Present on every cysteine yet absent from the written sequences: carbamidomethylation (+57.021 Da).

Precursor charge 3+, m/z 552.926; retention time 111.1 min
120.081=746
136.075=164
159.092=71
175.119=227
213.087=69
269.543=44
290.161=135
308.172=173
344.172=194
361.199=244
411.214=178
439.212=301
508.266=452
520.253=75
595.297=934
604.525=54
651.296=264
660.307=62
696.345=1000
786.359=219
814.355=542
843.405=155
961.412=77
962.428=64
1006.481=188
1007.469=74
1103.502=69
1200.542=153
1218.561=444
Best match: MGLHPDYFTSFWR
Match confidence: confident
Runners-up: none in contention
Modified residues: none
Calculated monoisotopic mass: 1655.7555 Da
Bond coverage: 8 of 12
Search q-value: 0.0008
From protein: Sestrin-2 (SESN2, P58004)
Protein positions: 83-95
Taxon: Homo sapiens
Specificity: one end was not made by the enzyme
Residues the ladder does not order: M1-H4, P5-D6
Peaks accounted for: 120.081 -> imm F, 136.075 -> imm Y, 159.092 -> imm W, 175.119 -> y1, 213.087 -> int PD, 308.172 -> int GLH, 344.172 -> y2-NH3, 361.199 -> y2, 411.214 -> a4, 439.212 -> b4, 508.266 -> y3, 595.297 -> y4, 651.296 -> b6, 696.345 -> y5, 786.359 -> a7, 814.355 -> b7, 843.405 -> y6, 961.412 -> b8, 1006.481 -> y7, 1103.502 -> y8-H2O, 1200.542 -> y9-H2O, 1218.561 -> y9

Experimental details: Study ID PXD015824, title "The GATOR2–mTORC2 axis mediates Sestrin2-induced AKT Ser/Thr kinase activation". The origin of the sample is Homo sapiens. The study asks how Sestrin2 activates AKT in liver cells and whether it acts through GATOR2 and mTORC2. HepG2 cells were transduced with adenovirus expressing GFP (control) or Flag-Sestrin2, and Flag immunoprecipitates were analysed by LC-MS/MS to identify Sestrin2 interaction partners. Sample details: strain: HepG2; material: cell lysate; extract: anti-Flag pull-down; time: 24 h after adenovirus. Digest: trypsin. Precursors were fragmented using HCD; instrument: Orbitrap Fusion.